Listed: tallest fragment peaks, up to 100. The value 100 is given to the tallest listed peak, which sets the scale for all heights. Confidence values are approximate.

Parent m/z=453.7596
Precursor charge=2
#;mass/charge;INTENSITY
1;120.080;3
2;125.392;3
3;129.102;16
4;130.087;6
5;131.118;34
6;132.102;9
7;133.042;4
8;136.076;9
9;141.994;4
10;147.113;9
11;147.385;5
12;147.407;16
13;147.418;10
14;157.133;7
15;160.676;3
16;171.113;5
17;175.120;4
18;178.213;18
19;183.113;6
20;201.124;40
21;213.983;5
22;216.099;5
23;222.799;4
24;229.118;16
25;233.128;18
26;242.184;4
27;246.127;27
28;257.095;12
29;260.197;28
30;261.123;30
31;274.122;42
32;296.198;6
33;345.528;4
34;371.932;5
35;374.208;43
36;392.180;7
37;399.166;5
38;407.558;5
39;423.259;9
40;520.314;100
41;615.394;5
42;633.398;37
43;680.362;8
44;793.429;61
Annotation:
- 520.314: y(4)+
- 793.429: y(6)+
- 374.208: internal-LPY
- 274.122: b(2)+
- 633.398: y(5)+
- 261.123: internal-PY
- 260.197: y(2)+
- 246.127: a(2)+
- 233.128: internal-PY-CO
- 129.102: y(1)-H2O+
- 147.113: y(1)+
- 136.076: imm(Y)
- 423.259: y(3)+
- 130.087: y(1)-NH3+
- 242.184: y(2)-H2O+
- 133.042: imm(C(cam))
Shortlist:
* LC[Carbamidomethyl]LPYLK [firm]
Formula: C43H71N9O10S; Monoisotopic mass: 905.5045 Da; Mass error: +0.2 ppm; Matched intensity: 64%; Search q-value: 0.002; Residues whose order the peaks leave open: none

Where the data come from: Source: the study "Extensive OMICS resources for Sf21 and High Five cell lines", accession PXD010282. The study covers Spodoptera frugiperda and Trichoplusia ni. Experimental condition: strain: High Five; material: cells; extract: tryptic peptides, high pH reversed-phase prefractionated; method: MaxQuant Andromeda peak list, HCD FTMS. Protease used: trypsin. Fragment peaks have been charge-reduced to 1+ wherever their charge could be determined.